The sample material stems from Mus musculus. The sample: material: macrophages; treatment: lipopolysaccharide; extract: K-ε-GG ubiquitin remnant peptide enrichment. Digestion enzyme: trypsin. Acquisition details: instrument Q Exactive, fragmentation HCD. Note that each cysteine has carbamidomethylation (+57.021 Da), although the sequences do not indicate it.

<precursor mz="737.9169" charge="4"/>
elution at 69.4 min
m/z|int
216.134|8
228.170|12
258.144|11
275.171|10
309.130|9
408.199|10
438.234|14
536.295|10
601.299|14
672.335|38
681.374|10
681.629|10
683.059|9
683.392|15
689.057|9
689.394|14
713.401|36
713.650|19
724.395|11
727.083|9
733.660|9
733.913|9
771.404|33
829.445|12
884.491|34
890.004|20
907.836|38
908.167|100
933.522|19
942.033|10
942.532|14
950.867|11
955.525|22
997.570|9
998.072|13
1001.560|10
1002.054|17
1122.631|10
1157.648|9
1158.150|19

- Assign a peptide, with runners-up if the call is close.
  VKGGGHVAQIYAIRQSISKALVAYYQK (prob. 99%)

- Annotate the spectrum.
  216.134 = int(SK), 228.170 = b2, 258.144 = y2-NH3, 275.171 = y2, 309.130 = int(GGGH), 438.234 = y3, 536.295 = b6, 601.299 = y4, 672.335 = y5, 689.057 = b20+++, 689.394 = b20+++ M+1, 733.660 = p-NH3++++, 733.913 = p-NH3++++ M+1, 771.404 = y6, 884.491 = y7, 890.004 = b17++, 907.836 = y25+++, 908.167 = y25+++ M+1, 933.522 = b18++, 955.525 = y8, 997.570 = b19++, 998.072 = b19++ M+1, 1001.560 = y17++, 1002.054 = y17++ M+1, 1157.648 = y20++, 1158.150 = y20++ M+1